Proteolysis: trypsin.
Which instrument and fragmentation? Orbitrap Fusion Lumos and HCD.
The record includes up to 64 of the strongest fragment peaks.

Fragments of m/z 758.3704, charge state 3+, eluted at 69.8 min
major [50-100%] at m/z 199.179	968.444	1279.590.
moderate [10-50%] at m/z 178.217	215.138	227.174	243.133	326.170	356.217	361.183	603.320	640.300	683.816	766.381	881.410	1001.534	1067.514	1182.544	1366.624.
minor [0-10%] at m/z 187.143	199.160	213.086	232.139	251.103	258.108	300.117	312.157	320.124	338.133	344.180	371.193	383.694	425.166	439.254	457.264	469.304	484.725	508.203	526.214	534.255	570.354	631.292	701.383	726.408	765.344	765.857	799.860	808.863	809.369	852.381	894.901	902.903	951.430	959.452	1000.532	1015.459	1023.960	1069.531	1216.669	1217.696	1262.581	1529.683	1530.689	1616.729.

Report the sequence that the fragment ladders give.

At charge 3+, a precursor m/z of 758.3704 gives a neutral mass of 2272.089 Da.

Here is the y series, read from the C-terminus and starting from water plus a proton (19.018):
y2 232.139: +213.121 = a gap, perhaps G + R, or N + V
y3 361.183: +129.044 = E
y? 603.320: +242.137 = a gap, perhaps E + L/I, or K + N
y? 766.381: +163.061 = Y
y? 881.410: +115.029 = D
y? 968.444: +87.034 = S
y? 1067.514: +99.070 = V
y? 1182.544: +115.030 = D
y? 1279.590: +97.046 = P
y? 1366.624: +87.034 = S
y? 1529.683: +163.059 = Y
y? 1616.729: +87.046 = S
Between the last y ion and the whole peptide (MH+): 656.37 = a gap, left open

b ions: N-terminus first, starting mass one proton (1.007):
b2 227.174: +226.167 = tentatively L/I + L/I
b3 356.217: +129.043 = E
b4 469.304: +113.087 = L/I
b5 570.354: +101.050 = T

b 570.354 plus y 1616.729 differs from the neutral mass plus two protons by 87.02 = S

Combined: [226.167]ELTSSYSPDVSDY[242.137]E[213.121]. These steps give only the mass of each gap. Any L could be I.

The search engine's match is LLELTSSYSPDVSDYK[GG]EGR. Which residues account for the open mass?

226.167: LL, 226.168 by calculation
242.137: K[GG], 242.138 by calculation
213.121: GR, 213.123 by calculation
The peptide's calculated mass is 2272.086 Da.

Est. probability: 0.99
Identified fragments:
  1279.590 y10
  968.444 y7
  199.179 a2
  640.300 y10++
  227.174 b2
  1366.624 y11
  356.217 b3
  1067.514 y8
  766.381 y5
  683.816 y11++
  881.410 y6
  1182.544 y9
  603.320 y4
  243.133 internal-LE
  215.138 internal-LT
  326.170 internal-ELT-H2O
  361.183 y3
  232.139 y2
  213.086 internal-PD
  852.381 y14++
  1530.689 y12 13C
  1529.683 y12
  902.903 y15++
  809.369 y13++ 13C
  631.292 y10-H2O++
  959.452 y16++
  300.117 internal-SPD
  425.166 internal-SSYS
  1616.729 y13
  469.304 b4
  1262.581 y10-NH3
  457.264 internal-LELT
  765.344 y12++
  338.133 internal-SSY
  726.408 b7-H2O
  187.143 internal-LT-CO
  320.124 internal-SSY-H2O
  1015.459 y17-NH3++
  312.157 internal-PDV
  383.694 y5++
  808.863 y13++
  570.354 b5
  251.103 internal-SY
  344.180 internal-ELT
  484.725 y7++
  534.255 y8++
  951.430 y7-NH3
  1023.960 y17++
  799.860 y13-H2O++